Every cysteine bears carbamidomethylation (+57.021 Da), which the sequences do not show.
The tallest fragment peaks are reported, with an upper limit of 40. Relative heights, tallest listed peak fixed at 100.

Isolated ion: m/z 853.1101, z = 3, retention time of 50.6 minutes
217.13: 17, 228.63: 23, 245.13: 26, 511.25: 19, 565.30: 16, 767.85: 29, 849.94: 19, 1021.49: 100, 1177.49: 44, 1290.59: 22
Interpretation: SAVLTGSAATPPEGAILPETYEVQR
Estimated probability: 0.60
Alternative assignments: none close
Neutral mass: 2556.308 Da
Peak annotations:
- 511.25: y8++
- 565.30: int. PPEGAI
- 849.94: y15++
- 1021.49: y8

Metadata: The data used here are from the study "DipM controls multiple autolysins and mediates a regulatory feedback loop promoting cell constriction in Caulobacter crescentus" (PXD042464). The material is from Caulobacter vibrioides. Conditions of this sample: strain: NA1000 derivative; material: cells; extract: anti-FLAG co-immunoprecipitation after formaldehyde crosslinking. Proteolysis was carried out with trypsin. Setup: Q Exactive Plus, HCD.